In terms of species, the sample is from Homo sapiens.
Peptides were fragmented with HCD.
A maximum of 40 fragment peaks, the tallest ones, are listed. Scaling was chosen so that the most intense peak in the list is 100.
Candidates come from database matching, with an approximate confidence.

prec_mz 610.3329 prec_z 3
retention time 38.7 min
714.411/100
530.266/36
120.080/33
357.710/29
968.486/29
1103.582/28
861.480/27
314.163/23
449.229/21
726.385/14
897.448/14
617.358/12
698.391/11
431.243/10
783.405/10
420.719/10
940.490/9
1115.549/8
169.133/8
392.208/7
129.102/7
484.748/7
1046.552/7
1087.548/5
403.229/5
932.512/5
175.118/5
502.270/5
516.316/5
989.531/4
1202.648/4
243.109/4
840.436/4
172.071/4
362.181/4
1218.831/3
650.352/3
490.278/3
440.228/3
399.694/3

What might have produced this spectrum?
GRGSTAPVGGGAFPTIVER
P(correct): 90%

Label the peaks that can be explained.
{"714.411": "y6", "530.266": "b6", "120.080": "imm(F)", "357.710": "y6(2+)", "968.486": "b12", "1103.582": "y11", "861.480": "y7", "314.163": "b7(2+)", "449.229": "b11(2+)", "726.385": "b8", "897.448": "b11", "617.358": "y5", "698.391": "a8", "431.243": "y7(2+)", "783.405": "b9", "420.719": "b10(2+)", "940.490": "a12", "1115.549": "b13", "392.208": "b9(2+)", "484.748": "b12(2+)", "1046.552": "y10", "403.229": "y3", "932.512": "y8", "175.118": "y1", "502.270": "a6", "516.316": "y4", "989.531": "y9", "1202.648": "y12", "243.109": "internal-GGGA", "840.436": "b10", "172.071": "internal-GGG", "650.352": "y13(2+)", "440.228": "b11-18(2+)"}

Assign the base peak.
The peak at m/z 714.411 is the ion y6, which here means the last 6 residues (PTIVER), charge 1+.

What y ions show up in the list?
y1, y3, y4, y5, y6, y7, y8, y9, y10, y11, y12 and y13.

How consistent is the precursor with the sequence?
+9.7 ppm, based on a calculated m/z of 610.3270.

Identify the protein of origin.
Protein disulfide-isomerase A6 (PDIA6, Q15084), residues 391 to 409.